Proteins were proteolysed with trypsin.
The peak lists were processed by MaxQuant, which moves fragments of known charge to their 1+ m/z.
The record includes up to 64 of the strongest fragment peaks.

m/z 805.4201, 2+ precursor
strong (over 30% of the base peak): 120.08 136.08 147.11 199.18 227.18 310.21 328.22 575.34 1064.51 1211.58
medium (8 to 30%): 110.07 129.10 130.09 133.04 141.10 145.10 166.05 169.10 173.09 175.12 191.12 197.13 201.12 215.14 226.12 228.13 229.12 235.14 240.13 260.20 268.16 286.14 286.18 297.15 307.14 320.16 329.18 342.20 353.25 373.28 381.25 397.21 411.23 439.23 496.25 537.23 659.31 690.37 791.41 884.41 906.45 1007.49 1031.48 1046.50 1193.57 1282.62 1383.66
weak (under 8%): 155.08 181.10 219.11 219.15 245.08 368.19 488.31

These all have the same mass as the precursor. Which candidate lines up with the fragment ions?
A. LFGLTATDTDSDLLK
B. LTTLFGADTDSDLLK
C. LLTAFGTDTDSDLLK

The answer is LLTAFGTDTDSDLLK, option C.

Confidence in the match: very strong
Annotated peaks:
y1	147.11
y2	260.20
y3	373.28
y4	488.31
y5	575.34
y6	690.37
y7	791.41
y8	906.45
y9	1007.49
y10	1064.51
y11	1211.58
y12	1282.62
y13	1383.66
b2	227.18
b3	328.22
y1-H2O	129.10
y1-NH3	130.09
y10-H2O	1046.50
y11-H2O	1193.57
b3-H2O	310.21
b4-H2O	381.25
a2	199.18
internal TA-CO	145.10
internal TA-H2O	155.08
internal TA	173.09
internal AF-CO	191.12
internal LT-H2O	197.13
internal DL-CO	201.12
internal LT	215.14
internal AF	219.11
internal DL	229.12
internal LTA-H2O	268.16
internal LTA	286.18
internal TAF	320.16
internal DLL	342.20
Imm-F	120.08